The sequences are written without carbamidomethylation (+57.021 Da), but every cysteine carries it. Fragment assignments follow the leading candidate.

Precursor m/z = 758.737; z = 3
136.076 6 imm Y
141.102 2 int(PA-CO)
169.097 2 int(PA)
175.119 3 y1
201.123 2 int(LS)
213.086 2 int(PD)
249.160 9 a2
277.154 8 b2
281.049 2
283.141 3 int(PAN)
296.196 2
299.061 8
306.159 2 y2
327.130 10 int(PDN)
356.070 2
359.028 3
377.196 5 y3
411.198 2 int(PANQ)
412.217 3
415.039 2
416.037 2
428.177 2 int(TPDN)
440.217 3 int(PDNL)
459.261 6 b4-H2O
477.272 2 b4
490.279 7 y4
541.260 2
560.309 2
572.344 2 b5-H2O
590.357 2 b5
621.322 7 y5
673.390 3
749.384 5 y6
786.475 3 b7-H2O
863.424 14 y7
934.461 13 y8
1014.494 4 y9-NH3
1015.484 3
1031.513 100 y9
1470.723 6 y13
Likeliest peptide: YLLSLLTPDNLPANQMLAMR - almost certain, 99%
Formula: C101H168N26O29S2
Theoretical neutral mass: 2273.1912 Da
Matched intensity: 87%
Bonds covered: 13 of 19
Source protein: Phospholipase A-2-activating protein (LOC113502317, A0A7E5WG13)
Species: Trichoplusia ni
Measured neutral mass: 2273.189 Da

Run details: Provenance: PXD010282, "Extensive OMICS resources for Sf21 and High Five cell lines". The study covers Spodoptera frugiperda and Trichoplusia ni. The sample: strain: High Five; material: cells; extract: tryptic peptides, high pH reversed-phase prefractionated; method: MaxQuant Andromeda peak list, HCD FTMS. The digestion used trypsin. The peak lists were processed by MaxQuant, which moves fragments of known charge to their 1+ m/z.